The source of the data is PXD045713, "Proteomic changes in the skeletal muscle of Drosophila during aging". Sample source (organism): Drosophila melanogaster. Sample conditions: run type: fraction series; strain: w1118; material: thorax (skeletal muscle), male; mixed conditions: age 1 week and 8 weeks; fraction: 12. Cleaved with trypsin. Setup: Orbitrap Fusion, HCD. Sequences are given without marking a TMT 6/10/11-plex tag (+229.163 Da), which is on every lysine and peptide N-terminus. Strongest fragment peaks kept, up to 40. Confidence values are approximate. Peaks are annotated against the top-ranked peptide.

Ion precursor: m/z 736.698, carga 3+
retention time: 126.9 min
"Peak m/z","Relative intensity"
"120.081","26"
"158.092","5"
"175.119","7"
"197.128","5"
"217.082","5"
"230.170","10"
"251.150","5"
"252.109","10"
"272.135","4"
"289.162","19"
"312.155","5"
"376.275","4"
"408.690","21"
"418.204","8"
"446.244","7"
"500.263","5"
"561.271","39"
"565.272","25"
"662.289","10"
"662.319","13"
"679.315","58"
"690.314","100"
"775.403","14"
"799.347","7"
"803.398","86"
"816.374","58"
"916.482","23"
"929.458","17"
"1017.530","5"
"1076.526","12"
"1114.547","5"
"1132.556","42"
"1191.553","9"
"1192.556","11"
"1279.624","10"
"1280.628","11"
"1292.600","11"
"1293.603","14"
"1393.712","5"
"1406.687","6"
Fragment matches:
b(4)	690.314
b(5)	803.398
y(6)	679.315
y(7)	816.374
b(8)	1132.556
b(3)	561.271
immonium F	120.081
y(5)	565.272
b(6)	916.482
y(7)++	408.690
y(3)	289.162
y(8)	929.458
y(11) isotope	1293.603
a(5)	775.403
a(4)	662.319
y(9)	1076.526
b(9) isotope	1280.628
y(11)	1292.600
y(10) isotope	1192.556
int. HN	252.109
y(6)-NH3	662.289
b(9)	1279.624
whole tag	230.170
y(10)	1191.553
y(4)	418.204
b(2)	446.244
y(1)	175.119
y(7)-NH3	799.347
b(8)-H2O	1114.547
int. LH	251.150
y(1)-NH3	158.092
b(7)	1017.530
int. TD	217.082
y(3)-NH3	272.135
Ranking:
  SEDEILTDFLHNFEGGR [almost certain]
Formula: C94[13C]4H147N24[15N]O33 | Monoisotopic mass: 2207.0698 Da | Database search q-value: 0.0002 | Observed mass: 2207.072 Da | Order not fixed by the main ion series: S1-E2